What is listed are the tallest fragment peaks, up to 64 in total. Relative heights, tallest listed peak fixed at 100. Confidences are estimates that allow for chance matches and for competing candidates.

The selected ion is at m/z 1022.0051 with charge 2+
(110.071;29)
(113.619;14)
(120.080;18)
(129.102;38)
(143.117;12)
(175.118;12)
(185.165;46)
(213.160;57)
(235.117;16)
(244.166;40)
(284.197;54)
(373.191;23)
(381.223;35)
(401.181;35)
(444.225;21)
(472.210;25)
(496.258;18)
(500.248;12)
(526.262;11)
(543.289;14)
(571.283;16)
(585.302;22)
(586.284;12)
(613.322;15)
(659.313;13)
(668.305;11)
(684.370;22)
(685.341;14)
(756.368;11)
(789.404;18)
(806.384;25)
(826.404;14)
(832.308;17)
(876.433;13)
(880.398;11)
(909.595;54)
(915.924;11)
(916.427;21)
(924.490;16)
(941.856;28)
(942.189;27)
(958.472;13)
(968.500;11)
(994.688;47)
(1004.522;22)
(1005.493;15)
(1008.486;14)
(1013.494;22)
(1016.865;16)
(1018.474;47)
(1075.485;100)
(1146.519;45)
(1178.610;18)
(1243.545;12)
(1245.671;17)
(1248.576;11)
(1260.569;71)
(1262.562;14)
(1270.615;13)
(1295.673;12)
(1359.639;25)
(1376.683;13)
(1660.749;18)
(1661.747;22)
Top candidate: IVAVN[Ammonia-loss]GFVNAGPDFYDHPK
ID confidence: likely
Fragment assignments:
110.071	imm. H
120.080	imm. F
129.102	y(1)-H2O
185.165	a(2)
213.160	b(2)
235.117	internal-HP
244.166	y(2)
284.197	b(3)
381.223	y(3)
401.181	internal-VN[Ammonia-loss]GF
496.258	y(4)
659.313	y(5)
684.370	b(7)
806.384	y(6)
880.398	y(16)++
915.924	y(17)++
916.427	y(17)++ isotope
1013.494	prec-NH3++
1018.474	y(8)
1075.485	y(9)
1146.519	y(10)
1243.545	y(11)-NH3
1260.569	y(11)
1359.639	y(12)
1660.749	y(15)
1661.747	y(15) isotope

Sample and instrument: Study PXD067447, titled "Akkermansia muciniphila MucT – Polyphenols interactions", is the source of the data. The origin of the sample is Akkermansia muciniphila ATCC BAA-835. The sample: strain: MucT (ATCC BAA-835); material: cells; medium: basal medium; treatment: vehicle control; time: 21 h. Enzyme: trypsin. Setup: Orbitrap Exploris 480, HCD.